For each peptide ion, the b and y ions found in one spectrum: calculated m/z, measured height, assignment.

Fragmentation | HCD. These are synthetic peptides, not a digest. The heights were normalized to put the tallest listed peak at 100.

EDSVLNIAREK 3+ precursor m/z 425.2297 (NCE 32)
147.113	15	y1
245.077	6	b2
252.150	5	y4^2+
276.155	2	y2
308.692	13	y5^2+
332.109	3	b3
365.714	35	y6^2+
422.256	93	y7^2+
431.177	1	b4
432.257	13	y3
471.790	13	y8^2+
503.294	100	y4
515.306	18	y9^2+
572.820	7	y10^2+
616.378	72	y5
730.421	91	y6
843.505	37	y7

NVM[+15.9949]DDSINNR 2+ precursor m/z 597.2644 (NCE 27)
175.119	4	y1
214.119	41	b2
289.162	7	y2
361.154	15	b3
403.205	27	y3
476.181	4	b4
490.709	40	y8^2+
516.289	11	y4
540.243	23	y9^2+
591.208	3	b5
603.321	26	y5
678.240	3	b6
718.348	22	y6
791.324	1	b7
833.375	58	y7
905.367	1	b8
980.410	100	y8
1079.479	1	y9

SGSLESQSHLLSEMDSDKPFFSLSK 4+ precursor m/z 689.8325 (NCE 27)
145.061	25	b2
147.113	4	y1
232.093	24	b3
234.145	6	y2
345.177	4	b4
347.229	1	y3
413.229	3	y7^2+
434.261	1	y4
457.204	2	b9^2+
474.219	4	b5
477.276	7	y8^2+
513.746	1	b10^2+
534.790	1	y9^2+
539.920	1	y14^3+
578.306	8	y10^2+
581.329	1	y5
613.804	1	b12^2+
635.819	3	y11^2+
660.996	3	y17^3+
678.326	2	b13^2+
701.340	6	y12^2+
728.398	2	y6
732.693	4	y19^3+
761.704	54	y20^3+
765.861	3	y13^2+
804.718	100	y21^3+
809.377	15	y14^2+
825.451	20	y7
842.412	43	y22^3+
865.919	11	y15^2+
871.423	39	y23^3+
890.430	16	y24^3+
922.461	6	y16^2+
953.545	2	y8
990.990	4	y17^2+
1026.485	2	b10
1034.506	5	y18^2+
1068.572	1	y9
1098.536	1	y19^2+
1139.569	1	b11
1142.052	2	y20^2+
1155.604	1	y10
1206.573	2	y21^2+
1270.631	1	y11

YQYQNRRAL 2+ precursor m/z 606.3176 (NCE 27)
292.129	100	b2
359.240	16	y3
460.757	12	y7^2+
505.252	62	b7^2+
524.786	17	y8^2+
540.770	20	b8^2+

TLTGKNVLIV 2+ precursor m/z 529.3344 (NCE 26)
118.086	18	y1
215.139	26	b2
231.170	34	y2
316.187	3	b3
344.254	1	y3
357.711	10	b7^2+
414.253	19	b8^2+
422.269	2	y8^2+
470.795	3	b9^2+
501.303	3	b5
615.346	3	b6
685.461	1	y6
714.414	40	b7
742.482	5	y7
827.499	100	b8
843.530	38	y8
940.583	17	b9

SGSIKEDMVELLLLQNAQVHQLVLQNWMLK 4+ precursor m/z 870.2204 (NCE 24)
147.113	4	y1
260.197	3	y2
345.177	2	b4
391.237	3	y3
466.755	2	y7^2+
474.229	3	b9^2+
538.750	42	b10^2+
595.292	100	b11^2+
650.684	4	y16^3+
651.834	94	b12^2+
688.379	6	y17^3+
691.360	4	y5
705.390	12	y11^2+
708.376	63	b13^2+
726.073	4	y18^3+
754.924	5	y12^2+
763.768	4	y19^3+
764.918	18	b14^2+
801.463	3	y20^3+
816.437	6	b22^3+
818.953	9	y13^2+
828.948	6	b15^2+
844.477	3	y21^3+
848.382	8	b8
854.472	24	y14^2+
885.969	6	b16^2+
911.493	40	y15^2+
921.487	8	b17^2+
932.502	12	y7
947.450	8	b9
975.523	67	y16^2+
1031.571	9	y8
1032.065	68	y17^2+
1073.562	2	b28^3+
1076.493	25	b10
1088.607	38	y18^2+
1145.149	10	y19^2+
1189.577	21	b11
1201.691	3	y20^2+
1302.661	11	b12
1415.745	4	b13

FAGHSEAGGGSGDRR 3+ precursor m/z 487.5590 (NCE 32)
166.114	27	y2^2+
175.119	17	y1
219.113	4	b2
331.220	10	y2
381.186	4	y8^2+
413.193	4	b4
416.705	16	y9^2+
481.226	25	y10^2+
524.742	100	y11^2+
593.271	13	y12^2+
621.782	60	y13^2+
629.268	4	b6
657.301	30	y14^2+

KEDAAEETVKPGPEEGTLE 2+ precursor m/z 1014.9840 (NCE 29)
258.145	8	b2
261.145	11	y2
373.172	16	b3
444.209	13	b4
515.246	18	b5
644.289	19	b6
741.360	9	b14^2+
773.331	19	b7
774.352	12	y7
874.379	15	b8
884.915	27	b17^2+
928.426	100	y9
941.457	29	b18^2+
973.447	53	b9
1056.521	37	y10
1101.542	29	b10
1155.589	10	y11

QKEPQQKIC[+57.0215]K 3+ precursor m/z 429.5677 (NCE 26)
147.113	11	y1
307.143	23	y2
420.228	27	y3
451.250	100	y7^2+
515.771	8	y8^2+
548.323	17	y4
570.795	11	b9^2+
676.381	6	y5

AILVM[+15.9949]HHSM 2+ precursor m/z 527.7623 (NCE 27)
150.058	9	y1
185.128	59	b2
237.090	5	y2
298.213	28	b3
374.149	11	y3
379.160	16	y6^2+
397.281	3	b4
409.721	4	b7^2+
435.702	100	y7^2+
453.237	14	b8^2+
492.244	14	y8^2+
511.208	14	y4
658.244	36	y5
757.312	56	y6
818.434	6	b7
870.396	87	y7